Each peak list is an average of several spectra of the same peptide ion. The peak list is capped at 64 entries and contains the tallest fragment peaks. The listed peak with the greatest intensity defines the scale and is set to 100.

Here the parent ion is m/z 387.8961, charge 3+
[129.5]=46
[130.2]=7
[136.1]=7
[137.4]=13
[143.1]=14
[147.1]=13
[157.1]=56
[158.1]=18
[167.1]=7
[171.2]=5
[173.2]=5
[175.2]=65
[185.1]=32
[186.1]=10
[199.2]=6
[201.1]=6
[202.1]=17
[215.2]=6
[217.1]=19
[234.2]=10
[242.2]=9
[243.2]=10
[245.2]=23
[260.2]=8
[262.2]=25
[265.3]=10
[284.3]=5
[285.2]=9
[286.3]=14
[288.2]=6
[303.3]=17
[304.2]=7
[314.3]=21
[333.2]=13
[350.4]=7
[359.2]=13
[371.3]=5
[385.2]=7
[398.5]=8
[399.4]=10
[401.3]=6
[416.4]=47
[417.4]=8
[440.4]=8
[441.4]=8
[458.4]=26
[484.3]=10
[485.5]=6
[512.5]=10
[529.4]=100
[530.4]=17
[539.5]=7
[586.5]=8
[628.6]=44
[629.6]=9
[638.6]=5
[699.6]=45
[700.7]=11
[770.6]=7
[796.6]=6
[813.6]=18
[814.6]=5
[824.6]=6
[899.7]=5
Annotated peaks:
* 175.2 = y1
* 303.3 = y2
* 416.4 = y3
* 529.4 = y4
* 265.3 = y4^2
* 628.6 = y5
* 699.6 = y6
* 350.4 = y6^2
* 234.2 = y6^3
* 813.6 = y7
* 359.2 = y9^3
* 202.1 = b2
* 157.1 = y1-18
* 285.2 = y2-18
* 286.3 = y2-17
* 399.4 = y3-17
* 512.5 = y4-17
* 796.6 = y7-17
* 185.1 = b2-17
* 417.4 = y3 isotope
* 530.4 = y4 isotope
* 629.6 = y5 isotope
* 700.7 = y6 isotope
* 814.6 = y7 isotope
Assignment: SNFNAVILKR [99%]
Modified residues: none; Formula: C52H88N16O14; Calculated monoisotopic mass: 1160.6666 Da; Matched intensity: 57%; Backbone bonds with an ion: 9 of 9

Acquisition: Taxon: Zea mays. Acquired with HCD fragmentation. Fragment m/z values are accurate only to about 0.5.